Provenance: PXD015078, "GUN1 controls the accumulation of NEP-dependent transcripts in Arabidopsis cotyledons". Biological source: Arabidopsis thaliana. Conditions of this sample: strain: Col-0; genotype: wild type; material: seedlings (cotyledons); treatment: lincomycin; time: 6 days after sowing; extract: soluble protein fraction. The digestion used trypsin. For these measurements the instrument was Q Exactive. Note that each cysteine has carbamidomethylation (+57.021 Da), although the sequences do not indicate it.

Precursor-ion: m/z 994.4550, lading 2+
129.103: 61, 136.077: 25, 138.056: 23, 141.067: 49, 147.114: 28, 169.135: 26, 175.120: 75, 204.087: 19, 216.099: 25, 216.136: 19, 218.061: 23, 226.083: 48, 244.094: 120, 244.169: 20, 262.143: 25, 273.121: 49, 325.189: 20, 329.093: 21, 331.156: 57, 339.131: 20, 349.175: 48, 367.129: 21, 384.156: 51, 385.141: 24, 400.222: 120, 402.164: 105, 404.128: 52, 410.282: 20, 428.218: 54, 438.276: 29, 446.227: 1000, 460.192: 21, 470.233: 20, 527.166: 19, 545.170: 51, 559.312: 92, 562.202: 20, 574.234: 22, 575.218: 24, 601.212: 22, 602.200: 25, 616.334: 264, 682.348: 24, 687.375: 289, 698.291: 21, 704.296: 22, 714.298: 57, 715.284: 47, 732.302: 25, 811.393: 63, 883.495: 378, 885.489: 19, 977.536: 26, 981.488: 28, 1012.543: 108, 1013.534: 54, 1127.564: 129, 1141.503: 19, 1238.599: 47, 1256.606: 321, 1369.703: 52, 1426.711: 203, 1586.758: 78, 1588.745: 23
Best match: GTNECGIEDEPVAGLPSS[Formyl]K (60%); alternatively GTNECGIEDEPVAGLPS[Formyl]SK (30%)
Precursor neutral mass: 1986.895 Da
Fragment annotation (top candidate):
mz,ion
446.227,y4
883.495,y9
1256.606,y12
687.375,y7
616.334,y6
1426.711,y14
1127.564,y11
244.094,int. NE
1012.543,y10
402.164,b4
559.312,y5
1586.758,y15
129.103,y1-H2O
714.298,b7-H2O
428.218,y4-H2O
404.128,int. NEC
1369.703,y13
545.170,b5-NH3
384.156,b4-H2O
141.067,b2-H2O
273.121,b3
226.083,int. NE-H2O
349.175,y3
1238.599,y12-H2O
715.284,b7-NH3
438.276,int. PVAGL
147.114,y1
732.302,b7
602.200,b6-NH3
262.143,y2
216.099,int. TN
385.141,b4-NH3
218.061,int. CG
601.212,b6-H2O
460.192,int. ECGI
562.202,b5
325.189,int. PVAG